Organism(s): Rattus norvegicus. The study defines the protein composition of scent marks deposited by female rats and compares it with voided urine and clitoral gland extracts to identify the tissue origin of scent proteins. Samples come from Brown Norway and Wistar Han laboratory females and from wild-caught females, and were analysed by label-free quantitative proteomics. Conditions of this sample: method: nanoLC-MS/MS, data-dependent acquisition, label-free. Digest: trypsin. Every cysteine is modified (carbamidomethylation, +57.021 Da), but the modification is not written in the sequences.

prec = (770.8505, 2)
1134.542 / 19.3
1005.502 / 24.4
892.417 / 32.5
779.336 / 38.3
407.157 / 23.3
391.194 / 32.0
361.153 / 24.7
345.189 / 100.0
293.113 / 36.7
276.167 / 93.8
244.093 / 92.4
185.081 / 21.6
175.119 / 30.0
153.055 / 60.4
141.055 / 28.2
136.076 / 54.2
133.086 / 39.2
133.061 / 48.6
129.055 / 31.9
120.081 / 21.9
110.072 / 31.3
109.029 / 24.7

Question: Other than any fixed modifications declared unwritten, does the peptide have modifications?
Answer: Yes. On the peptide: deamidation on N10.

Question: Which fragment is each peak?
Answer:
y2: 276.167
b2: 244.093
Imm-Y: 136.076
y6: 779.336
int. YE: 293.113
y7: 892.417
y3: 391.194
y1: 175.119
y8: 1005.502
b3: 407.157
y9: 1134.542

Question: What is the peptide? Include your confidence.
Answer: {"DQYELLCLDN[Deamidated]TR": "99%"}

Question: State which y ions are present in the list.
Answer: y1, y2, y3, y6, y7, y8 and y9.